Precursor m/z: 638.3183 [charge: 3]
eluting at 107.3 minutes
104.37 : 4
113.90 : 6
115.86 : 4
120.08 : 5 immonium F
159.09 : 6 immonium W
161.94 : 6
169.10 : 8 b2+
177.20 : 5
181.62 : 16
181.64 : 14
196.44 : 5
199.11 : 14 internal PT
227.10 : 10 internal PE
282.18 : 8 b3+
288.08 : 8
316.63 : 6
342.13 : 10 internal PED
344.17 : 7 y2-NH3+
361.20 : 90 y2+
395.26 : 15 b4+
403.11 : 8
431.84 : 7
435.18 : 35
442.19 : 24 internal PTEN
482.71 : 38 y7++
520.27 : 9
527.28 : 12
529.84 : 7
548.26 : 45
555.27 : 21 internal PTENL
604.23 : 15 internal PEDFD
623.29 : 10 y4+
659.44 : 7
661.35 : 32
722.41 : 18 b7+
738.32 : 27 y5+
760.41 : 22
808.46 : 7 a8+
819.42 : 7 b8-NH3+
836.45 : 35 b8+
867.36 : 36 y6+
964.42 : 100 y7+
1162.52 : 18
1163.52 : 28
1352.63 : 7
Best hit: APILPTENLPEDFDWR [almost certain, 99%]
Modified residues: none; Formula: C88H129N21O27; Intensity explained: 62%; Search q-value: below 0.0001; Measured neutral mass: 1911.933 Da; Residues whose order the peaks leave open: A1-P2, P5-E7, F13-D14, W15-R16

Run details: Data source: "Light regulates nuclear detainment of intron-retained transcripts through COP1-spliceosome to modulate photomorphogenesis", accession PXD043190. The sample under study is from Arabidopsis thaliana. Conditions of this sample: genotype: DCS2 overexpression (YFP tag); treatment: immunoprecipitation bait DCS2 (YFP tag). Digest: trypsin. Run on Orbitrap Fusion, fragmented with HCD.